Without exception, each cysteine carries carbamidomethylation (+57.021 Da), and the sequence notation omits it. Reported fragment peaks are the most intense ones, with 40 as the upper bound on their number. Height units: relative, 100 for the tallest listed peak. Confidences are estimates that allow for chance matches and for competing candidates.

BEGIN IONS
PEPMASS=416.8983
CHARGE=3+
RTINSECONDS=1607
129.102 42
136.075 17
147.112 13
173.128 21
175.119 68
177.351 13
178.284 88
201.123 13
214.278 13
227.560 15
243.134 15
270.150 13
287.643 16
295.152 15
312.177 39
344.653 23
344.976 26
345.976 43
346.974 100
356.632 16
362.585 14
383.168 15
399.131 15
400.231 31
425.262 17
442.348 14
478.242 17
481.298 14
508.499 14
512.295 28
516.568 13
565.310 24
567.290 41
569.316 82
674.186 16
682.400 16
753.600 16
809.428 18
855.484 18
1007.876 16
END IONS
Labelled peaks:
  569.316 y5
  175.119 y1
  567.290 b6
  312.177 y2
  512.295 y4
  565.310 y11-H2O²⁺
  478.242 b5-H2O
  425.262 y3
  682.400 y6
  295.152 y2-NH3
  383.168 b4
First choice: TGHSLALGSLHR (very strong)
Modifications: none | Chemical formula: C53H89N19O16 | Calculated monoisotopic mass: 1247.6735 Da | Precursor error: -0.3 ppm | Explained intensity: 35% | Bond coverage: 7 of 11 | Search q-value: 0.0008 | Species: Homo sapiens | Measured neutral mass: 1247.673 Da

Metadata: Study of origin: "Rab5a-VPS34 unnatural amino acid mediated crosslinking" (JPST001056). The sample was prepared from Homo sapiens. Sample conditions: material: SDS-PAGE gel band of crosslinked product (~126 kDa); treatment: crosslinking with Rab5a(Q79L)-GTP carrying BrCO6K at position 84; crosslinking partner: VPS34 complex II. Protease: trypsin. Mass spectrometer used: Orbitrap Fusion Lumos.